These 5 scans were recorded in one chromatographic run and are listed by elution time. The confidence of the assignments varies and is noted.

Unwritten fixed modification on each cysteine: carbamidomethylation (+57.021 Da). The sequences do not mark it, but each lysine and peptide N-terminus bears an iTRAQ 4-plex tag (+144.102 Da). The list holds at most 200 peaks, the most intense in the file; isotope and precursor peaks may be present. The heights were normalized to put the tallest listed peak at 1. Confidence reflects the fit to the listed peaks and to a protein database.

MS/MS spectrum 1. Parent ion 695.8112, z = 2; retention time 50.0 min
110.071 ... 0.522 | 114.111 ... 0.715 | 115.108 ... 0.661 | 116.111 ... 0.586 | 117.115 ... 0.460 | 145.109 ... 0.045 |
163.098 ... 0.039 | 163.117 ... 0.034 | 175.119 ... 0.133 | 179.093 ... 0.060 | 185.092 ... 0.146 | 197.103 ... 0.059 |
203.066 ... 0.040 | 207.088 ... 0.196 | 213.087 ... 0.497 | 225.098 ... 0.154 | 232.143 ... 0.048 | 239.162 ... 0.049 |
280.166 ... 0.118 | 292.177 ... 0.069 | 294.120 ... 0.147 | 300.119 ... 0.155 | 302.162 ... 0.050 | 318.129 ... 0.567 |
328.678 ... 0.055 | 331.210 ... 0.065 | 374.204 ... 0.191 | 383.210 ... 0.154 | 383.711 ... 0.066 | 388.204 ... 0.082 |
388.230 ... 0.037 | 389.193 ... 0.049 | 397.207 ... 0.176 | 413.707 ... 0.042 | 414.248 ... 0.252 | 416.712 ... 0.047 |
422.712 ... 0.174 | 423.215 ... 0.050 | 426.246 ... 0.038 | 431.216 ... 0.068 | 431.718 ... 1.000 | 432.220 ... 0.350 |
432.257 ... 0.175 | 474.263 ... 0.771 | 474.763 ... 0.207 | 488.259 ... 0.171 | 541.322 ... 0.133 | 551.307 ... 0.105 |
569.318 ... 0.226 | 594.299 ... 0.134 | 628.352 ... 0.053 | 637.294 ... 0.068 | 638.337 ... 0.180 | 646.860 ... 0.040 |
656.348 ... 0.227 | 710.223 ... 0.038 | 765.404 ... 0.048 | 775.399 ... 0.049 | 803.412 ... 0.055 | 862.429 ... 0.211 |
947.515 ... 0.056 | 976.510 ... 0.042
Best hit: SVTHSHS(ph)LPDS - 0.99
Bonds covered: 8 of 10
Fragment assignments:
y3: 318.129
y4: 431.216
b1: 232.143
b2: 331.210
b3: 432.257
b4: 569.318
b5: 656.348
b5++: 328.678
b6++: 397.207
y2-H2O: 203.066
y3-H2O: 300.119
y6-H3PO4: 637.294
b3-H2O: 414.248
b4-H2O: 551.307
b5-H2O: 638.337
b6-H2O: 775.399
b6-H2O++: 388.204
b7-H3PO4: 862.429
b7-H3PO4++: 431.718
b8-H3PO4++: 488.259
b10-H3PO4++: 594.299
a4: 541.322
a5: 628.352
PD-CO internal: 185.092
HS-CO internal: 197.103
HS-H2O internal: 207.088
PD internal: 213.087
HS internal: 225.098
imm(H): 110.071
whole tag: 145.109
reporter ion: 114.111
reporter ion: 115.108
reporter ion: 116.111
reporter ion: 117.115
b7-H3PO4++ isotope: 432.220

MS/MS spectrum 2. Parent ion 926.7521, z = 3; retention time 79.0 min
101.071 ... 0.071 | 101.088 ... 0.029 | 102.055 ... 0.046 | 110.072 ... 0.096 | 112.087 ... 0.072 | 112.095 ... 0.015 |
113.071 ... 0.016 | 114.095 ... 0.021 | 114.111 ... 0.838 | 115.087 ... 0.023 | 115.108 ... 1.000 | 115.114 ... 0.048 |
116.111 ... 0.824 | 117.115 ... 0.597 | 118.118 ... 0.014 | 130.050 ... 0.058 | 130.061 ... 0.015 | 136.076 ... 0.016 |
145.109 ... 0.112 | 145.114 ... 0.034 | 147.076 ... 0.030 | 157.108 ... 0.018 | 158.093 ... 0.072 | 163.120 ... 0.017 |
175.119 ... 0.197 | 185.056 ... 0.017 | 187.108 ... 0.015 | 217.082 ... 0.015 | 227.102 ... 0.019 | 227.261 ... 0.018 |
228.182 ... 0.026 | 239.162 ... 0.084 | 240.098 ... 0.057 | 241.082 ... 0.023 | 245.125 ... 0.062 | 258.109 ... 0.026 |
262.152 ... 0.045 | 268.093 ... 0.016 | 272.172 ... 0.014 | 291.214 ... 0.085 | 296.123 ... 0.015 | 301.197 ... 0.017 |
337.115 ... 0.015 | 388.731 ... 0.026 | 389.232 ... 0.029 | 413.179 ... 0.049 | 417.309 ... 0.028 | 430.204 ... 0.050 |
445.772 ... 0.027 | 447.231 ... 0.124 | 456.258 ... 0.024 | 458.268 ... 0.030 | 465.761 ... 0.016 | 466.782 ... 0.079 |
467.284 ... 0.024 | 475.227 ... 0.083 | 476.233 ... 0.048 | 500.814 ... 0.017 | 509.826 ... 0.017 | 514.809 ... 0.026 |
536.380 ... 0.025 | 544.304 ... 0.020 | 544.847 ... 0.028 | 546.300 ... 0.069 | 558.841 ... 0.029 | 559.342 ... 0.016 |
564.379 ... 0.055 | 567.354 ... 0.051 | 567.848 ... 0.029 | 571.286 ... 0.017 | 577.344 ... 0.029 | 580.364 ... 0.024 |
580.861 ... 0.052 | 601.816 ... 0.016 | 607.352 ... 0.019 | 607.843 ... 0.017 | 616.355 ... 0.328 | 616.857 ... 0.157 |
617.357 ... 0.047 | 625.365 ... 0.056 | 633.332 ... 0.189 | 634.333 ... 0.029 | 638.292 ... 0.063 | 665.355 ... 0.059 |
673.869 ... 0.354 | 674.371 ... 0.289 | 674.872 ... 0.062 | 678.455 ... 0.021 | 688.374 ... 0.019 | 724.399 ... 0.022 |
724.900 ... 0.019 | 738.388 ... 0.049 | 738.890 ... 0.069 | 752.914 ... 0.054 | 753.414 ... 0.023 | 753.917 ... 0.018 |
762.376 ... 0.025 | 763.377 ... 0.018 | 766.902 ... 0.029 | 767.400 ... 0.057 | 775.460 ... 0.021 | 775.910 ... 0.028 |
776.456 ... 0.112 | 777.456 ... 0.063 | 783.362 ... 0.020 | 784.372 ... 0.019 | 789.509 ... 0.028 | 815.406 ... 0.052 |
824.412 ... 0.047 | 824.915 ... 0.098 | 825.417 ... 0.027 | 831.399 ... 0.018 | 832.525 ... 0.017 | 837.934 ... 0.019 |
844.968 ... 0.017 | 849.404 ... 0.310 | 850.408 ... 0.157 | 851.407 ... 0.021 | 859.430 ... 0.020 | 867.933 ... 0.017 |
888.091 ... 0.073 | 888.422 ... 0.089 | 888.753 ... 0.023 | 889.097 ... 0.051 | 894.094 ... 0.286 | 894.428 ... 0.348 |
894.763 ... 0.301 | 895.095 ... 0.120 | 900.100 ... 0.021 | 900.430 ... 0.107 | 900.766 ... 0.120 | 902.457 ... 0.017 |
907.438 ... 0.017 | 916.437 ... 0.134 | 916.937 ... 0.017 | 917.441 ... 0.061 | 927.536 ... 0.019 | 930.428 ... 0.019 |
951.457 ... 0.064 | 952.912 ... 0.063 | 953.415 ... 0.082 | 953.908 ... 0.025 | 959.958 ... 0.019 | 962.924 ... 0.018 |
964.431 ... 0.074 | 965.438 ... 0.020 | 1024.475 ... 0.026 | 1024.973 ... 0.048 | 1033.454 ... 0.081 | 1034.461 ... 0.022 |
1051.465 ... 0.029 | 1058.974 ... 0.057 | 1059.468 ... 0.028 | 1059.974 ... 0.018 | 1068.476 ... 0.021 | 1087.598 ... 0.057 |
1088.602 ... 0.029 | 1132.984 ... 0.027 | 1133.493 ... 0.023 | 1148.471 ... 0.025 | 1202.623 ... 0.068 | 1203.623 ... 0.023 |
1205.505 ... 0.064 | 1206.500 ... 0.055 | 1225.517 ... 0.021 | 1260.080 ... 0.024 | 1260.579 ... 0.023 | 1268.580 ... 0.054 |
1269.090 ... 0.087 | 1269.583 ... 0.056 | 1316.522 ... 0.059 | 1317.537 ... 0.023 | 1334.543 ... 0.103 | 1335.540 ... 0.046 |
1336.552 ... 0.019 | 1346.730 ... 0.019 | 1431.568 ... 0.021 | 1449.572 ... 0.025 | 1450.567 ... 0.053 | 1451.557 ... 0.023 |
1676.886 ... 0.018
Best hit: KFPDRLADDEGDS(ph)DSESVGQSR - 0.99
Bonds covered: 18 of 21
Fragment assignments:
y1: 175.119
y2: 262.152
y4: 447.231
y5: 546.300
y6: 633.332
y7: 762.376
y8: 849.404
y9: 964.431
b1: 417.309
b2: 564.379
b4: 776.456
b4++: 388.731
b5++: 466.782
b7++: 558.841
b8++: 616.355
b9: 1346.730
b9++: 673.869
b10++: 738.388
b11++: 766.902
b12++: 824.412
y1-H2O: 157.108
y1-NH3: 158.093
y2-NH3: 245.125
y4-NH3: 430.204
y8-H2O: 831.399
y10-H3PO4: 1033.454
y11-H3PO4: 1148.471
y12-H3PO4: 1205.505
y13-H3PO4: 1334.543
y14-H3PO4: 1449.572
y18-H3PO4++: 952.912
b5-NH3++: 458.268
b6-NH3++: 514.809
b8-H2O++: 607.352
b8-NH3++: 607.843
b9-NH3++: 665.355
b12-H2O++: 815.406
b14-H3PO4++: 916.437
b15-H3PO4++: 959.958
b16-H3PO4++: 1024.475
a2: 536.380
prec-H3PO4+++: 894.094
SV internal: 187.108
SE internal: 217.082
DRLA internal: 456.258
imm(Q): 101.071
imm(E): 102.055
imm(R-NH3): 112.087
whole tag: 145.109
reporter ion: 114.111
reporter ion: 115.108
reporter ion: 115.114
reporter ion: 116.111
reporter ion: 117.115
reporter ion isotope: 118.118
b5++ isotope: 467.284
b7++ isotope: 559.342
b8++ isotope: 616.857
b8++ 2nd isotope: 617.357
y6 isotope: 634.333
b9++ isotope: 674.371
b9++ 2nd isotope: 674.872
b10++ isotope: 738.890
y7 isotope: 763.377
b4 isotope: 777.456
y8 isotope: 850.408
y8 2nd isotope: 851.407
prec-H3PO4+++ isotope: 894.428
prec-H3PO4+++ 2nd isotope: 894.763
prec-H3PO4+++ 3rd isotope: 895.095
b14-H3PO4++ isotope: 916.937
y18-H3PO4++ isotope: 953.415
y9 isotope: 965.438
b16-H3PO4++ isotope: 1024.973
y10-H3PO4 isotope: 1034.461
y12-H3PO4 isotope: 1206.500
y13-H3PO4 isotope: 1335.540
y13-H3PO4 2nd isotope: 1336.552

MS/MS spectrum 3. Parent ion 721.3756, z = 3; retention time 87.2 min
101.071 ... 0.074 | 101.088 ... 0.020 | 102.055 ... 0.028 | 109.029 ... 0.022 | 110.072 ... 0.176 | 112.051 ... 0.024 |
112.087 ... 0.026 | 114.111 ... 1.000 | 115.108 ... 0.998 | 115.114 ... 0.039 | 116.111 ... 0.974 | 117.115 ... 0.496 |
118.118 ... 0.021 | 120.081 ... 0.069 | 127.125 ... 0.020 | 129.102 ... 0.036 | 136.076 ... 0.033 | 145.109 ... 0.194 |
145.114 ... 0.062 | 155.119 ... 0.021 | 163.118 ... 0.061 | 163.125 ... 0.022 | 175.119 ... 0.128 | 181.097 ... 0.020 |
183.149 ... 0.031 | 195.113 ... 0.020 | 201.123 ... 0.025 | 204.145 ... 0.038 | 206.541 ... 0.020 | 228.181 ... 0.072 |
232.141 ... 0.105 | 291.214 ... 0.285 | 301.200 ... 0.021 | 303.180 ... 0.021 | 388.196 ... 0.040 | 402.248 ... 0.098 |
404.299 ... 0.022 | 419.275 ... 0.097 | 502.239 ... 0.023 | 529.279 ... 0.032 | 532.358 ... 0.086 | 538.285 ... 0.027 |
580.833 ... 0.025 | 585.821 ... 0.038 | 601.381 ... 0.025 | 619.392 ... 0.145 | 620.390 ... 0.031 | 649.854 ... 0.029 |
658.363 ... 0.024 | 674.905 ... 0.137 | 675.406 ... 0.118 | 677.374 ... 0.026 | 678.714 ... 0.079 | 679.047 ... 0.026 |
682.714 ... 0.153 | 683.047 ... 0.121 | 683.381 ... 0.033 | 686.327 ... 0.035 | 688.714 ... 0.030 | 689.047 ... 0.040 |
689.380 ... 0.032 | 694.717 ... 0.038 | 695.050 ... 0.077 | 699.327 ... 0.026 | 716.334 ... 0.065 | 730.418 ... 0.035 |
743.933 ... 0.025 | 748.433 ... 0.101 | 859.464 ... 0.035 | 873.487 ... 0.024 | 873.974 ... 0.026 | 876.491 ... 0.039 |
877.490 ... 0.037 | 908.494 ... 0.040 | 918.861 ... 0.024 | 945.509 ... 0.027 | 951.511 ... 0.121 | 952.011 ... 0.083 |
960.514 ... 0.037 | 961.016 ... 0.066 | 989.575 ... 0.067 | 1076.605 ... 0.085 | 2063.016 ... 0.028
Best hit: SSS(ph)NVDKSLQESLQK - 0.85; alternatively SS(ph)SNVDKSLQESLQK - 0.10
Bonds covered: 10 of 14
Fragment assignments (best match):
y1: 291.214
y2: 419.275
y3: 532.358
y4: 619.392
y5: 748.433
y6: 876.491
y7: 989.575
y8: 1076.605
y9++: 674.905
b1: 232.141
y2-NH3: 402.248
y4-H2O: 601.381
y5-H2O: 730.418
y6-NH3: 859.464
y13-H3PO4++: 873.487
b3-H3PO4: 388.196
b4-H3PO4: 502.239
b6-H3PO4: 716.334
b8-H3PO4++: 538.285
b10-NH3++: 699.327
a1: 204.145
prec-H3PO4+++: 688.714
SL internal: 201.123
imm(Q): 101.071
imm(E): 102.055
whole tag: 145.109
reporter ion: 114.111
reporter ion: 115.108
reporter ion: 115.114
reporter ion: 116.111
reporter ion: 117.115
reporter ion isotope: 118.118
y4 isotope: 620.390
y9++ isotope: 675.406
prec-H3PO4+++ isotope: 689.047
prec-H3PO4+++ 2nd isotope: 689.380
y6 isotope: 877.490

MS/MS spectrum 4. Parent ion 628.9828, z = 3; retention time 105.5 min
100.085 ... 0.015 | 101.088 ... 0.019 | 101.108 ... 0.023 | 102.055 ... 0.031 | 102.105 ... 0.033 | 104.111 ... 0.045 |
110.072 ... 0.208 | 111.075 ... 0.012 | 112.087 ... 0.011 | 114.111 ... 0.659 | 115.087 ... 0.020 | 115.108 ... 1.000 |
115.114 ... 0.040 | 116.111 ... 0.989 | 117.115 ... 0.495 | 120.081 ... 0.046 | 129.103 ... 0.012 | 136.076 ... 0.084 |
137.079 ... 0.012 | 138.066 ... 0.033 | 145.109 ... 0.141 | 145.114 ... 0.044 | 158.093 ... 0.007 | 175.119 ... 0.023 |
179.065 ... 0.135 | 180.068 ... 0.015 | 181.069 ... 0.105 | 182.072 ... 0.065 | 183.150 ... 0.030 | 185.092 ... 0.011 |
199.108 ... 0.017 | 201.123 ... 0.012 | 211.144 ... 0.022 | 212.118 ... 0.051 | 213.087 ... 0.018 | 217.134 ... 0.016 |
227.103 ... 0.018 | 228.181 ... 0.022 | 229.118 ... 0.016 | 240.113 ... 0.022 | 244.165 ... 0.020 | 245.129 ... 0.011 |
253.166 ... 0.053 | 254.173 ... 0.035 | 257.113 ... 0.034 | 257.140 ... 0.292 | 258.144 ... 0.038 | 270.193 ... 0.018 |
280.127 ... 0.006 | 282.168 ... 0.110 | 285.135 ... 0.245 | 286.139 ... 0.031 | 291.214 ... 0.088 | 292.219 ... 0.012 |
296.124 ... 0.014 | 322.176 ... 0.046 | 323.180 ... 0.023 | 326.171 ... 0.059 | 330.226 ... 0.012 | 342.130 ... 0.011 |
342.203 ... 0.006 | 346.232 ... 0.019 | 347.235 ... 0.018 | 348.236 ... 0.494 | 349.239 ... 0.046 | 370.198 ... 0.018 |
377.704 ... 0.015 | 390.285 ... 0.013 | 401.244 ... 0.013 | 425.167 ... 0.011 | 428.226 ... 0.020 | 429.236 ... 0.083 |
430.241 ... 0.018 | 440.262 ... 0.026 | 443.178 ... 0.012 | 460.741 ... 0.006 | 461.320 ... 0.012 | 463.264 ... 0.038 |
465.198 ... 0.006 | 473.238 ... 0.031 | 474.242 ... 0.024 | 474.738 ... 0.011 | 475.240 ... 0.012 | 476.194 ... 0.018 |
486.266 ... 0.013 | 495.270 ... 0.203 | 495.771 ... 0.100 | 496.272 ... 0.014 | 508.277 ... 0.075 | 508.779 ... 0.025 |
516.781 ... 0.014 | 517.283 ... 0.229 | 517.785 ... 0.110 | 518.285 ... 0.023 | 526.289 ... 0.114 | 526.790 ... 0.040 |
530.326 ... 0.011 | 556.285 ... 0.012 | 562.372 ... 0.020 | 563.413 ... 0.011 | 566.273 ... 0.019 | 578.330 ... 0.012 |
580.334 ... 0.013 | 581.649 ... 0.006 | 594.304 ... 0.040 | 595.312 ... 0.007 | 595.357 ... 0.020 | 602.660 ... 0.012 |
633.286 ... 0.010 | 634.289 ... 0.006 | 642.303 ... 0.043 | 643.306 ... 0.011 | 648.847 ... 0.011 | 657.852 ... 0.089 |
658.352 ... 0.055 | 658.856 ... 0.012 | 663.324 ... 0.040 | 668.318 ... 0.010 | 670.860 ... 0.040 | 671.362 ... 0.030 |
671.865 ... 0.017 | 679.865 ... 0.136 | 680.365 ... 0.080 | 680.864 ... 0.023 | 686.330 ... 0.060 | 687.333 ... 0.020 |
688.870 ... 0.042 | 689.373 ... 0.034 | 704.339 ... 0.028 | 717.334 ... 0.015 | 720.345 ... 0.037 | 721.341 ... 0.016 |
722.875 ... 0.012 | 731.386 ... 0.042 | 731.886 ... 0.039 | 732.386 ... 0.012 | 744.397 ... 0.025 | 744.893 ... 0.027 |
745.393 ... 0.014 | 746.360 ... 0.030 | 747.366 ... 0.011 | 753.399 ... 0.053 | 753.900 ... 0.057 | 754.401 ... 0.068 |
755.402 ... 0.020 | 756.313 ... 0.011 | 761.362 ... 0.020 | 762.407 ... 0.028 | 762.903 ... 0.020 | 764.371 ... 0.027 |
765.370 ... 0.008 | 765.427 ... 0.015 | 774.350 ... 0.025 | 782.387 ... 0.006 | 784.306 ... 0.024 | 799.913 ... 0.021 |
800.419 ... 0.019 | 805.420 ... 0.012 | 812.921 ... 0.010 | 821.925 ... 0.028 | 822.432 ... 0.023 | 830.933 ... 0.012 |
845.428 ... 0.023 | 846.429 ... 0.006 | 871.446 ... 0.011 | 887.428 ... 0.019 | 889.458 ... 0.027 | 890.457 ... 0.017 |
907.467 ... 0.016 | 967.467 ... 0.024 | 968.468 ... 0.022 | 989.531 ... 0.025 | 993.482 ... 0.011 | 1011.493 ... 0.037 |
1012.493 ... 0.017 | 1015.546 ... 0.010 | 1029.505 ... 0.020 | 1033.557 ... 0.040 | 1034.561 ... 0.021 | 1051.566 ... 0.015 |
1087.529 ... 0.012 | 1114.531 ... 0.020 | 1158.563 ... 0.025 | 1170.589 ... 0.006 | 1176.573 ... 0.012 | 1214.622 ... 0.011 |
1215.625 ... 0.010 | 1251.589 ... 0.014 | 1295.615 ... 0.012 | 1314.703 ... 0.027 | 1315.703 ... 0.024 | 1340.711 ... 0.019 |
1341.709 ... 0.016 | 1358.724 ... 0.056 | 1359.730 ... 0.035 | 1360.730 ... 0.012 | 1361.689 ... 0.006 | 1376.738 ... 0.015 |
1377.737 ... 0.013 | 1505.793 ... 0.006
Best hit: HFPLDLRTS(ph)MDGK - 0.85; alternatively HFPLDLRT(ph)SMDGK - 0.15
Bonds covered: 8 of 12
Fragment assignments (best match):
y1: 291.214
y2: 348.236
y3: 463.264
y4: 594.304
y8++: 566.273
b1: 282.168
b2: 429.236
b3: 526.289
b5: 754.401
b5++: 377.704
y2-H2O: 330.226
y5-H3PO4: 663.324
y6-H3PO4: 764.371
y7-H3PO4++: 460.741
y8-H3PO4: 1033.557
y8-H3PO4++: 517.283
y11-H3PO4: 1358.724
y11-H3PO4++: 679.865
y11-NH3++: 720.345
y12-H3PO4: 1505.793
y12-H3PO4++: 753.399
b3-H2O: 508.277
a1: 254.173
a2: 401.244
PLD internal: 326.171
LDL internal: 342.203
FPLD internal: 473.238
DLRT internal: 486.266
PLDLR internal: 595.357
imm(H): 110.072
imm(R-NH3): 112.087
imm(F): 120.081
whole tag: 145.109
reporter ion: 114.111
reporter ion: 115.108
reporter ion: 115.114
reporter ion: 116.111
reporter ion: 117.115
imm(H) isotope: 111.075
y1 isotope: 292.219
y2 isotope: 349.239
b2 isotope: 430.241
y8-H3PO4++ isotope: 517.785
y8-H3PO4++ 2nd isotope: 518.285
y4 isotope: 595.312
y11-H3PO4++ isotope: 680.365
y11-H3PO4++ 2nd isotope: 680.864
y12-H3PO4++ isotope: 753.900
b5 isotope: 755.402
y6-H3PO4 isotope: 765.370
y8-H3PO4 isotope: 1034.561
y11-H3PO4 isotope: 1359.730
y11-H3PO4 2nd isotope: 1360.730

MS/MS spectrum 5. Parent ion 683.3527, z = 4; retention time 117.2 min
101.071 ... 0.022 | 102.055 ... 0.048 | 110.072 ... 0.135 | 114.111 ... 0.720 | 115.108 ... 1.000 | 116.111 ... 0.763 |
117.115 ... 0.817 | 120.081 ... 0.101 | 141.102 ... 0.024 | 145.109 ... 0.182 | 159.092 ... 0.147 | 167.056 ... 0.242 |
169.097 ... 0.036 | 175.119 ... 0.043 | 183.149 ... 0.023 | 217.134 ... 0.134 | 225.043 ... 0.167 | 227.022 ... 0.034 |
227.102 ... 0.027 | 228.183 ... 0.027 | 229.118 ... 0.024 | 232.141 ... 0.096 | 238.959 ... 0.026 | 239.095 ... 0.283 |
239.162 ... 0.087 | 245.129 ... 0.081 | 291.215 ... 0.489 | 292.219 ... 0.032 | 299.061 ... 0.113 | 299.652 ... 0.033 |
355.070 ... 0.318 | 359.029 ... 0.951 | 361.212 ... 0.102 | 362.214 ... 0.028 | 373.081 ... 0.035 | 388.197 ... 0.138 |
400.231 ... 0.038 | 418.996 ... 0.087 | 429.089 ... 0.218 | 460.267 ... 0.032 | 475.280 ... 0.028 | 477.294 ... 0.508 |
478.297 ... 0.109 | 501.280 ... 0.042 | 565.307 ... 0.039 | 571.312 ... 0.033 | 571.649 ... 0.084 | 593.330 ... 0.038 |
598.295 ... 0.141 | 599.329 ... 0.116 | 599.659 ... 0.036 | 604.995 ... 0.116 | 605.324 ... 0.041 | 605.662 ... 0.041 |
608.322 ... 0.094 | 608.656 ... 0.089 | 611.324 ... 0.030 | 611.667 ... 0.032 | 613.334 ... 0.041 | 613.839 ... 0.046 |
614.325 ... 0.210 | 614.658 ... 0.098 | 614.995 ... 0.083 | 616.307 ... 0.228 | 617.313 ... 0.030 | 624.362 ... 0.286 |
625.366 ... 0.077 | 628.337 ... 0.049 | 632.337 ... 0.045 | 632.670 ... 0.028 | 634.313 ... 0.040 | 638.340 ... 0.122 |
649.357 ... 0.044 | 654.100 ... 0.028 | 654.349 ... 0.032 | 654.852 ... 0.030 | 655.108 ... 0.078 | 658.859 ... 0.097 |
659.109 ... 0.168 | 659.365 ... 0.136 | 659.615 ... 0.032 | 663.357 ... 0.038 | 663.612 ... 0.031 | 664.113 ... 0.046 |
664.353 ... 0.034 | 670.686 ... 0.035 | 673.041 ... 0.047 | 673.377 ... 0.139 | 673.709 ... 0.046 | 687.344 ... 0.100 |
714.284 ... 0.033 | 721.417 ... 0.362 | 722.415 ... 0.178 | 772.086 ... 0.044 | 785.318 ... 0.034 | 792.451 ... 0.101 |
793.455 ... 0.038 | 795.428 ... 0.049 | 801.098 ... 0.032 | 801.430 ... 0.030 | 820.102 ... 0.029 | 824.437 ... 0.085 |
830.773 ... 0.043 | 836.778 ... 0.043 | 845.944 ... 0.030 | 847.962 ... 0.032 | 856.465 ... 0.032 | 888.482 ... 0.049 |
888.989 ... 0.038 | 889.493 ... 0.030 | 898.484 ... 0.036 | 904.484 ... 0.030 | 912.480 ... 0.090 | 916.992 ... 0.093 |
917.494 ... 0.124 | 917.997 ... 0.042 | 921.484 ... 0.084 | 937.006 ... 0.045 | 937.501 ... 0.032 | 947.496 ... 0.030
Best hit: SSS(ph)LDALGPARKEEEAPFWK - 0.50; alternatively SS(ph)SLDALGPARKEEEAPFWK - 0.45
Fragment assignments (best match):
y1: 291.215
y2: 477.294
y3: 624.362
y4: 721.417
y4++: 361.212
y5: 792.451
y12++: 888.482
y13++: 916.992
y13+++: 611.667
y14+++: 649.357
y15+++: 673.041
b1: 232.141
b5: 714.284
b6: 785.318
y2-NH3: 460.267
b3-H3PO4: 388.197
b4-H3PO4: 501.280
b5-H3PO4: 616.307
b6-H3PO4: 687.344
b14-H3PO4++: 856.465
prec-H3PO4++++: 658.859
imm(E): 102.055
imm(F): 120.081
imm(W): 159.092
whole tag: 145.109
reporter ion: 114.111
reporter ion: 115.108
reporter ion: 116.111
reporter ion: 117.115
y1 isotope: 292.219
y2 isotope: 478.297
b5-H3PO4 isotope: 617.313
y3 isotope: 625.366
prec-H3PO4++++ isotope: 659.109
prec-H3PO4++++ 2nd isotope: 659.365
prec-H3PO4++++ 3rd isotope: 659.615
y4 isotope: 722.415
y5 isotope: 793.455
y12++ isotope: 888.989
y12++ 2nd isotope: 889.493
y13++ isotope: 917.494
y13++ 2nd isotope: 917.997

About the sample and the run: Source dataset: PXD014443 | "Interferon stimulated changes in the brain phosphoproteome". In terms of species, the sample is from Mus musculus. Sample details: material: primary astrocytes; extract: singly phosphorylated peptides; fraction: 2. Proteolytic enzyme: trypsin. These spectra were measured on Q Exactive.